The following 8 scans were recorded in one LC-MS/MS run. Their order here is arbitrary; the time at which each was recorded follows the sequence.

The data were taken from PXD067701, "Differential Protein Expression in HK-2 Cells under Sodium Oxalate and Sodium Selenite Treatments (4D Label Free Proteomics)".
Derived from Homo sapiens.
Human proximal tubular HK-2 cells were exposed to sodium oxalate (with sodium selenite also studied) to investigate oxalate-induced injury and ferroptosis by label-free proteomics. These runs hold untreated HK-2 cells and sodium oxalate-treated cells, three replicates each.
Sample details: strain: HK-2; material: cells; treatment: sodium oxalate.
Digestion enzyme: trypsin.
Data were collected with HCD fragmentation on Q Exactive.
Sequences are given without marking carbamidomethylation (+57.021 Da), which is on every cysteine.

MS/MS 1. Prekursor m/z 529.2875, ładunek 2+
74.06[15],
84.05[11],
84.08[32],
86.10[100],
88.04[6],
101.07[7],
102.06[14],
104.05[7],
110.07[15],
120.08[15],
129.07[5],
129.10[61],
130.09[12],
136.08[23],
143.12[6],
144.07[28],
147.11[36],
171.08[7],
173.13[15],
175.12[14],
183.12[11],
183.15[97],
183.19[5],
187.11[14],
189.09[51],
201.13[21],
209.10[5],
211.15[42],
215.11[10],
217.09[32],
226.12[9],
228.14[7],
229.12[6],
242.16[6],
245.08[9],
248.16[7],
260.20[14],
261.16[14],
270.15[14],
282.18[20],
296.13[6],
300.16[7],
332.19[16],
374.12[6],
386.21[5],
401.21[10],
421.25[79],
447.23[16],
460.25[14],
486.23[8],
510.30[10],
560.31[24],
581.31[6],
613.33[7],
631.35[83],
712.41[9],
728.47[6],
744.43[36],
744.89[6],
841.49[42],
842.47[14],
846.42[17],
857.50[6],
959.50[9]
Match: DTPLALDANK
Est. probability: 99%
Not ruled out: none
Explained peaks: imm T = 74.06; imm K-NH3 = 84.08; imm L/I = 86.10; a1 = 88.04; y1-H2O = 129.10; y1-NH3 = 130.09; y1 = 147.11; int. PL-CO = 183.15; a2 = 189.09; int. PL = 211.15; b2 = 217.09; y2 = 261.16; int. PLA = 282.18; b3-H2O = 296.13; int. ALD = 300.16; y3 = 332.19; y8²⁺ = 421.25; y4 = 447.23; int. PLALD = 510.30; y5 = 560.31; y6 = 631.35; y7 = 744.43; y8 = 841.49
Retention time: 26.7 min

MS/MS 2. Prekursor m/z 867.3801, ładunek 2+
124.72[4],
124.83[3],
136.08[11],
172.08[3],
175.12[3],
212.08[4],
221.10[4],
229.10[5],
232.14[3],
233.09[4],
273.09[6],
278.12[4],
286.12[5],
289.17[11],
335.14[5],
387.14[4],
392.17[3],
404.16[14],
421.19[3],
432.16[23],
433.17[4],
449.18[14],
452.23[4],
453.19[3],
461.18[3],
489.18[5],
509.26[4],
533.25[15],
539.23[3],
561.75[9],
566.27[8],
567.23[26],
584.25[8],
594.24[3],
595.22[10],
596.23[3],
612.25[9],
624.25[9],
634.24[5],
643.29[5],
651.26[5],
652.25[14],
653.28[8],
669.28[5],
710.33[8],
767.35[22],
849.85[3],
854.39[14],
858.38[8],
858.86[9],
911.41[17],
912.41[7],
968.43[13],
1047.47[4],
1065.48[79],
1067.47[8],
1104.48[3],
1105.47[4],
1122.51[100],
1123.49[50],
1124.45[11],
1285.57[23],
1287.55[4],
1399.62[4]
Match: YGGGNYGPGGSGGSGGYGGR
Est. probability: 99%
Not ruled out: none
Explained peaks: imm Y = 136.08; int. GN = 172.08; y1 = 175.12; b2 = 221.10; int. GGN = 229.10; y2 = 232.14; b3 = 278.12; int. GGGN = 286.12; y3 = 289.17; b4 = 335.14; a5 = 421.19; b5-NH3 = 432.16; b5 = 449.18; y4 = 452.23; y5 = 509.26; y13²⁺ = 533.25; y14²⁺ = 561.75; y6 = 566.27; a6 = 584.25; b6-H2O = 594.24; b6-NH3 = 595.22; b6 = 612.25; y15²⁺ = 643.29; b7-H2O = 651.26; b7-NH3 = 652.25; b7 = 669.28; y8 = 710.33; y9 = 767.35; y10 = 854.39; parent-H2O²⁺ = 858.38; parent-NH3²⁺ = 858.86; y11 = 911.41; y12 = 968.43; y13-H2O = 1047.47; y13 = 1065.48; y14-H2O = 1104.48; y14-NH3 = 1105.47; y14 = 1122.51; y15 = 1285.57; y16 = 1399.62
Retention time: 17.4 min

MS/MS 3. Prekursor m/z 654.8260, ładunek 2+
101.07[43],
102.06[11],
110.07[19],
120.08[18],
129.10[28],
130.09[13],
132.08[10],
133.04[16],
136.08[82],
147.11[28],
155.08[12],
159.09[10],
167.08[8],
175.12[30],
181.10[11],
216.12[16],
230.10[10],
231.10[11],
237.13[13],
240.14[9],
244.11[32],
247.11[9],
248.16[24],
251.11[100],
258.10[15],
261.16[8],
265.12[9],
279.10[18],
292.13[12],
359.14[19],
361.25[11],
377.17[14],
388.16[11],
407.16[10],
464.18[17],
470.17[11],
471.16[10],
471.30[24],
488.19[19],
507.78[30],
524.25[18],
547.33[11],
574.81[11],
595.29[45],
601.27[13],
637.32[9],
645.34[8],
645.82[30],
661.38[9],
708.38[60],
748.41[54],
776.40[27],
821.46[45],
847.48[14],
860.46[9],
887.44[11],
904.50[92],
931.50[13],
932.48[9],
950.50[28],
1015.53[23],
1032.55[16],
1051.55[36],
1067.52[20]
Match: CPTEIIAFSDR
Est. probability: 99%
Not ruled out: none
Explained peaks: imm E = 102.06; imm F = 120.08; a1 = 133.04; y1 = 175.12; a2 = 230.10; b2 = 258.10; b3 = 359.14; y3 = 377.17; b4-H2O = 470.17; b4 = 488.19; y4 = 524.25; y10²⁺ = 574.81; y5 = 595.29; b5 = 601.27; parent-H2O²⁺ = 645.82; y6 = 708.38; y7 = 821.46; y8-H2O = 932.48; y8 = 950.50; y9 = 1051.55
Retention time: 47.2 min

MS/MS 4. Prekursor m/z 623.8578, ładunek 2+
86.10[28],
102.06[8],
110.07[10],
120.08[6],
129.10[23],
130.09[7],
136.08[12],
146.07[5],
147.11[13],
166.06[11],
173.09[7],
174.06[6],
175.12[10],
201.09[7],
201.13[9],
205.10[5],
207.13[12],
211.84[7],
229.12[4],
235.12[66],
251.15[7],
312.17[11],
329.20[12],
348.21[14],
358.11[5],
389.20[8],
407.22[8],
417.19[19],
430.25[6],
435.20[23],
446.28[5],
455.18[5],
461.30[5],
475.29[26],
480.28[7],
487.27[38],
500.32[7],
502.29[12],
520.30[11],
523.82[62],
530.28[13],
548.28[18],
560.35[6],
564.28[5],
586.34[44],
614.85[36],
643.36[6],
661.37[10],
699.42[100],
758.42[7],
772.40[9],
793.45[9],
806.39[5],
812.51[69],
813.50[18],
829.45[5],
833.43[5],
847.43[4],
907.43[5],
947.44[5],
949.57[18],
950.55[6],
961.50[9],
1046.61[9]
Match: EAPHIIVGTPGR
Est. probability: 99%
Not ruled out: none
Explained peaks: imm L/I = 86.10; a1 = 102.06; imm H = 110.07; a2 = 173.09; y1 = 175.12; b2 = 201.09; int. PH-CO = 207.13; int. PH = 235.12; int. HI = 251.15; y3-NH3 = 312.17; y3 = 329.20; int. PHI = 348.21; b4-H2O = 417.19; y4 = 430.25; b4 = 435.20; y9²⁺ = 475.29; y5 = 487.27; y10²⁺ = 523.82; b5-H2O = 530.28; b5 = 548.28; y6 = 586.34; parent-H2O²⁺ = 614.85; b6-H2O = 643.36; b6 = 661.37; y7 = 699.42; y8 = 812.51; y9 = 949.57; y10 = 1046.61
Retention time: 22.6 min

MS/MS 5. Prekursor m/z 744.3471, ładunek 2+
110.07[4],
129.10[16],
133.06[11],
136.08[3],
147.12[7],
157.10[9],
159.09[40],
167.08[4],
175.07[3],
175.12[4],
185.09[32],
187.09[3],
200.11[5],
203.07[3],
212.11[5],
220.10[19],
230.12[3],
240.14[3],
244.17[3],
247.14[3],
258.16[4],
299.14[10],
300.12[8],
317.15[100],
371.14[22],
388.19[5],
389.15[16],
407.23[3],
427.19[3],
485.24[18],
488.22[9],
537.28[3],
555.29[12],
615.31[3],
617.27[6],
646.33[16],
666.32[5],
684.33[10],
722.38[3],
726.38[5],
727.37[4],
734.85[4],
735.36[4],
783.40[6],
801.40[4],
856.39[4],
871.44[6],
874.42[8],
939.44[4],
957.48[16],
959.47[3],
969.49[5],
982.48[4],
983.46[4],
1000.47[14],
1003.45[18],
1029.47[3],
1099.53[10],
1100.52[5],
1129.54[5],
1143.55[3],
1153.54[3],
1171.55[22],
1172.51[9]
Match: DSWVEKEEPAPSN
Est. probability: 99%
Not ruled out: none
Explained peaks: y1 = 133.06; int. PS-CO = 157.10; imm W = 159.09; int. PS-H2O = 167.08; a2 = 175.07; int. PS = 185.09; b2 = 203.07; y2 = 220.10; y3-H2O = 299.14; y3-NH3 = 300.12; y3 = 317.15; b3-H2O = 371.14; y4 = 388.19; b3 = 389.15; y5 = 485.24; b4 = 488.22; b5 = 617.27; b7-H2O = 856.39; y8 = 871.44; b7 = 874.42; y9-H2O = 982.48; y9-NH3 = 983.46; y9 = 1000.47; b8 = 1003.45; y10 = 1099.53; b9 = 1100.52; a10 = 1143.55; b10-H2O = 1153.54; b10 = 1171.55
Retention time: 21.4 min

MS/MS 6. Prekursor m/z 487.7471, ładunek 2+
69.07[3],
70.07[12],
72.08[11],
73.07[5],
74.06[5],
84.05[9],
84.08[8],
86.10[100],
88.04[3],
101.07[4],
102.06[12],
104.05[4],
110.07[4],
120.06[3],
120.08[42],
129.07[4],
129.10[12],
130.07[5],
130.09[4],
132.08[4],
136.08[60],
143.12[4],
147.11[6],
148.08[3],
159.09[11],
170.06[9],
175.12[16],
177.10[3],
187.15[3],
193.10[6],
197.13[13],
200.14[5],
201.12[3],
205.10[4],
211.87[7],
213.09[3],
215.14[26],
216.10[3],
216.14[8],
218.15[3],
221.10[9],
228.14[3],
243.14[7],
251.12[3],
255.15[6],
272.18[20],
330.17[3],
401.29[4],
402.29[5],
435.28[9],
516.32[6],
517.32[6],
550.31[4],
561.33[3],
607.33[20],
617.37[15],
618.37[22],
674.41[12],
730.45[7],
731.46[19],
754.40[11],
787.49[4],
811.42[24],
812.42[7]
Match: YGFGDIFR
Est. probability: 99%
Not ruled out: none
Explained peaks: imm L/I = 86.10; imm D = 88.04; imm F = 120.08; imm Y = 136.08; y1 = 175.12; a2 = 193.10; b2 = 221.10; y3 = 435.28; y4 = 550.31; y5 = 607.33; y6 = 754.40; y7 = 811.42
Retention time: 75.8 min

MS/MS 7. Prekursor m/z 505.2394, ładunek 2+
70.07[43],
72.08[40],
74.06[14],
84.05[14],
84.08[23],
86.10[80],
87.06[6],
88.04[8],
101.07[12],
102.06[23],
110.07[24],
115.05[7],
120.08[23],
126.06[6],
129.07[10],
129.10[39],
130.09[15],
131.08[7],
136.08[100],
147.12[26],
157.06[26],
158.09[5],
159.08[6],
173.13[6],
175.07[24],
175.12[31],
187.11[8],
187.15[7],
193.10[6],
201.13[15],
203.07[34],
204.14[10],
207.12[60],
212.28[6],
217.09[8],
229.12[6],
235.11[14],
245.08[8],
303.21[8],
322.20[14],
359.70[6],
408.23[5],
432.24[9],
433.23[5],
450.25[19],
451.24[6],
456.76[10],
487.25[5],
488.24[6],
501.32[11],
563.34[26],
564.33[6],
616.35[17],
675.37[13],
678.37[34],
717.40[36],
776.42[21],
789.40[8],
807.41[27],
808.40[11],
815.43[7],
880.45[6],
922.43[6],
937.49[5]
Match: SDEDIQFR
Est. probability: 99%
Not ruled out: none
Explained peaks: imm E-H2O = 84.05; imm L/I = 86.10; imm D = 88.04; imm Q = 101.07; imm E = 102.06; imm F = 120.08; y1-NH3 = 158.09; a2 = 175.07; y1 = 175.12; b2 = 203.07; y2 = 322.20; y3-H2O = 432.24; y3-NH3 = 433.23; y3 = 450.25; y4 = 563.34; y5 = 678.37; y6-H2O = 789.40; y6 = 807.41; y7 = 922.43
Retention time: 20.6 min

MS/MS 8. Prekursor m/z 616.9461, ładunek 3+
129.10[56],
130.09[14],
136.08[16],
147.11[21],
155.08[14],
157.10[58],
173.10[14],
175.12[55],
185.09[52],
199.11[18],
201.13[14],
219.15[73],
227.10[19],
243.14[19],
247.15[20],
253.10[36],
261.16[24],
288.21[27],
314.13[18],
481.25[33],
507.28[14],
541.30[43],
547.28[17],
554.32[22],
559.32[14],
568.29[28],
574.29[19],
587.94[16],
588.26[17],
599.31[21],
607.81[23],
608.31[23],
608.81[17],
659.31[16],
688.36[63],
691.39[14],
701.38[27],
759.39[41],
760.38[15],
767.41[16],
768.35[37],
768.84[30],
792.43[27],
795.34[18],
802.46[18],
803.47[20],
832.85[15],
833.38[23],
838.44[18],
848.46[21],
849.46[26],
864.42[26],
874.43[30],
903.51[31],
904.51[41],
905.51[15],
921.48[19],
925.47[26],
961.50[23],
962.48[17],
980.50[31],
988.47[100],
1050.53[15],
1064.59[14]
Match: SPESMDNYSHFHELR
Est. probability: 99%
Not ruled out: none
Explained peaks: imm Y = 136.08; a2 = 157.10; y1 = 175.12; b2 = 185.09; y2 = 288.21; b3 = 314.13; y4 = 554.32; y10²⁺ = 659.31; y5 = 701.38; y12²⁺ = 768.35; y6 = 838.44; y7 = 925.47
Retention time: 20.1 min